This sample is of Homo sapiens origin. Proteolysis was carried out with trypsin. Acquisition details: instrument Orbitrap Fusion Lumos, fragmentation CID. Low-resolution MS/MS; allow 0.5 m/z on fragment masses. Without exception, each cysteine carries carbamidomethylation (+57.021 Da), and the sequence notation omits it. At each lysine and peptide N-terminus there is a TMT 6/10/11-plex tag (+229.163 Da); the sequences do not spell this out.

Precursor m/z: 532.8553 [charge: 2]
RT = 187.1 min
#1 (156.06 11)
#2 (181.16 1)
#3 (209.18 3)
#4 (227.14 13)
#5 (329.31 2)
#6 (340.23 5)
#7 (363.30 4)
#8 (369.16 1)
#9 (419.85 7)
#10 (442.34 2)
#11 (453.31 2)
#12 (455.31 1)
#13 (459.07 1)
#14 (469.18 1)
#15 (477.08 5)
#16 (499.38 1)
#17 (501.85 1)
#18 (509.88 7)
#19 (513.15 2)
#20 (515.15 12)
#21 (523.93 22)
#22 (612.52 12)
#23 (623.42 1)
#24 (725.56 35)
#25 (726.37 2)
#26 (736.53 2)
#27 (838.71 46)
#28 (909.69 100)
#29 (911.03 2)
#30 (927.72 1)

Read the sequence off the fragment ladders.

Precursor neutral mass is 1063.696 Da (m/z 532.8553, charge state 2+).

y series, C-terminal residue first, counted from water plus a proton (19.018):
y1 156.06: +137.04 = H
y2 227.14: +71.08 = A
y3 340.23: +113.09 = L/I
y4 453.31: +113.08 = L/I
y? 736.53: +283.22 = a gap that may be P + W (this step gives no order)
Remainder from the last y ion to MH+: 328.17 = V with the terminal +229.16

b series, read from the N-terminus, beginning at a proton (1.007):
b1 329.31: +328.30 = V with the terminal +229.16
b2 442.34: +113.03 = L/I
b3 499.38: +57.04 = G
b4 612.52: +113.14 = L/I
b5 725.56: +113.04 = L/I
b6 838.71: +113.15 = L/I
b7 909.69: +70.98 = A
Gap from the last b ion to MH+ - H2O: 137.00 = H

Match = VLGLLLAH, mass (calc.) = 1063.696 Da. Note that the steps do not separate L from I.

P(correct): 99%
Peaks accounted for:
mz,ion
909.69,b(7)
838.71,b(6)
725.56,b(5)
523.93,parent-H2O++
227.14,y(2)
612.52,b(4)
156.06,y(1)
340.23,y(3)
209.18,y(2)-H2O
736.53,y(7)
453.31,y(4)
329.31,b(1)
726.37,b(5) isotope
442.34,b(2)
499.38,b(3)